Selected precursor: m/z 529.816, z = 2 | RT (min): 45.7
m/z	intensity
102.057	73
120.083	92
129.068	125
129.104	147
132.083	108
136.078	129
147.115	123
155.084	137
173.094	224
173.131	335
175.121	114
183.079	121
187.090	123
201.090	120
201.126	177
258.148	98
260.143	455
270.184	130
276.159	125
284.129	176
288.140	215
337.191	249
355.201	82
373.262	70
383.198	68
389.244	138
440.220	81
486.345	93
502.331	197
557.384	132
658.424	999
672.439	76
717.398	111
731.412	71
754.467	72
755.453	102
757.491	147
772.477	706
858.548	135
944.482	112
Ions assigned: 102.057 a1, 129.104 y1-H2O, 147.115 y1, 173.094 a2, 183.079 b2-H2O, 201.090 b2, 258.148 y2-H2O, 270.184 int. GVL, 276.159 y2, 284.129 b3-H2O, 383.198 b4-H2O, 389.244 y3, 440.220 b5-H2O, 502.331 y4, 658.424 y6, 757.491 y7, 858.548 y8
Best hit: EATVGVLLEK (0.99)
Mods: none
Calculated monoisotopic mass: 1057.6019 Da
Matched intensity: 44%
Protein match: Fur family transcriptional regulator (RAK27_17420, A0AAW9KE82)
Measured neutral mass: 1057.617 Da
Order not fixed by the main ion series: E1-A2, G5-V6

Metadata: The sample: material: bacterial cells; medium: meat simulation medium; time: exponential growth phase. Protease used: trypsin. Peptides were fragmented with HCD and the spectra were recorded on Q Exactive HF-X.